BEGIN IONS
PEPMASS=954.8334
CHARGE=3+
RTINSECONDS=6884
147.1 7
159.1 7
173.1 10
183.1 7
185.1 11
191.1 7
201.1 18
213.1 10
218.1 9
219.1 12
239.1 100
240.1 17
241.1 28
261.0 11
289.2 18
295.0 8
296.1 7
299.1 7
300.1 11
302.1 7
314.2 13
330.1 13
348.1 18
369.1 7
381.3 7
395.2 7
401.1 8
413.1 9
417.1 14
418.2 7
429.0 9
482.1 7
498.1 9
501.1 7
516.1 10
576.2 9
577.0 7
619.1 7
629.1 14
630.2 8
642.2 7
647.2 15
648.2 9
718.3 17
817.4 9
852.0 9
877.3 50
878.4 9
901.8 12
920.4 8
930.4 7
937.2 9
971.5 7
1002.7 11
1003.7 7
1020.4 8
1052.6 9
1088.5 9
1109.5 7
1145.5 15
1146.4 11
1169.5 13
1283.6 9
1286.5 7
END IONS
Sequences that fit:
1. LSMESVLVTVTATM[Oxidation]THGSALVAAGTEAAK - favoured
2. LSM[Oxidation]ESVLVTVTATMTHGSALVAAGTEAAK - outside chance
Protein match: Uncharacterized protein ORF123 (ORF123, F1D1E6)
Interpreted peaks (best match): {"147.1": "y1", "173.1": "a2", "183.1": "b2-H2O", "201.1": "b2", "218.1": "y2", "289.2": "y3", "314.2": "b3-H2O", "401.1": "y4-NH3", "576.2": "y6", "642.2": "y14 2+", "647.2": "y7 or b6", "718.3": "y8", "817.4": "y9", "852.0": "y18 2+", "930.4": "y10", "1002.7": "y21 2+", "1088.5": "y12", "1145.5": "y13", "1146.4": "y13 isotope"}

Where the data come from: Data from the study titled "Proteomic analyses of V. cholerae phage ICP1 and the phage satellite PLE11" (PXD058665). The study's record names Vibrio cholerae O1 biovar El Tor str. N16961 and Vibrio phage ICP1_2006_E. Digest: trypsin. Instrument and fragmentation method: Orbitrap Fusion Lumos, HCD. Fragments were measured at unit resolution, so match them within 0.5 m/z.